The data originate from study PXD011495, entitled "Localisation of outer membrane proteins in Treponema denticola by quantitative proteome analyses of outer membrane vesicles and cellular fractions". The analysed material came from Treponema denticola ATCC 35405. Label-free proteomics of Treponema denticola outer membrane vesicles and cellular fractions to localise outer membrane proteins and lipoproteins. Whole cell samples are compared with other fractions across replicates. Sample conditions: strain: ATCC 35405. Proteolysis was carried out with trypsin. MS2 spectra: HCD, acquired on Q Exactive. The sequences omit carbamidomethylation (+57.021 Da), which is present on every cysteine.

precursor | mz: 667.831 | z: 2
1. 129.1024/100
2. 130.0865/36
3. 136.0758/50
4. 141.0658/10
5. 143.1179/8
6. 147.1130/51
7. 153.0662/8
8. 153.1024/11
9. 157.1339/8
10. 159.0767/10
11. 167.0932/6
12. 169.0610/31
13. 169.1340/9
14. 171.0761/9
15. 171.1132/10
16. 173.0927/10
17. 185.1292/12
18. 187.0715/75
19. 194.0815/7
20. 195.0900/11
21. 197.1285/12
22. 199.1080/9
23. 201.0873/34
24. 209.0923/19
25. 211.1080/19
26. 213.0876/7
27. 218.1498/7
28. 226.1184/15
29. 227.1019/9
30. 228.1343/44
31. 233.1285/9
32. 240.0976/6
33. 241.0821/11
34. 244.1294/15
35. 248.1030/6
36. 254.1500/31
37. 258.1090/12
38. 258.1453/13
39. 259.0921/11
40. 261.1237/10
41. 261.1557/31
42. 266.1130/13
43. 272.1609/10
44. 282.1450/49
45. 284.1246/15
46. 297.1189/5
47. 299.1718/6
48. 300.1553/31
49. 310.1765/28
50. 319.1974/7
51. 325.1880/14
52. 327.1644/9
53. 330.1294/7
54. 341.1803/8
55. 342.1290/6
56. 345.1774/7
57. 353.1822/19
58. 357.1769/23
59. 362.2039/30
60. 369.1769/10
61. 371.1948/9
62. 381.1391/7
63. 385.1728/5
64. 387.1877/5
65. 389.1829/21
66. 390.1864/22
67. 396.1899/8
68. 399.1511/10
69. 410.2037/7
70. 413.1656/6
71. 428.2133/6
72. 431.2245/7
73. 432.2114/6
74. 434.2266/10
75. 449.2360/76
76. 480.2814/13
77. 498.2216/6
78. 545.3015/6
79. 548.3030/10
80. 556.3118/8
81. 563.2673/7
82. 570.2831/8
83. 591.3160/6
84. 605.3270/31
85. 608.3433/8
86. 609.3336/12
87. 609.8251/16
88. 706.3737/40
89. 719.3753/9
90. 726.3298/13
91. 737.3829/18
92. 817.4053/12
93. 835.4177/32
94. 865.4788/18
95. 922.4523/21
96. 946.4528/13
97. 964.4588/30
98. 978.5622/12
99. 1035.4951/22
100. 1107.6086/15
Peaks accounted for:
y1	147.11
y2	261.16
y3	362.20
y4	449.24
y5	548.30
y6	605.33
y7	706.37
y8	835.42
y9	964.46
y10	1035.50
b2	187.07
b3	300.16
b4	371.19
y1-18	129.10
y1-17	130.09
y2-17	244.13
y3-17	345.18
y4-18	431.22
y4-17	432.21
y8-18	817.41
y9-18	946.45
b2-18	169.06
b3-18	282.15
b4-18	353.18
a2	159.08
a3	272.16
internal GL-28	143.12
internal LA-28	157.13
internal GL	171.11
internal AE-28	173.09
internal LA	185.13
internal AE	201.09
internal EE-18	241.08
internal TGV	258.15
internal EE	259.09
internal AEE	330.13
internal ETGV	387.19
Assignment: EGLAEETGVSTNK
How sure: 90%
Chemical formula: C54H91N15O24 | Intensity explained: 54%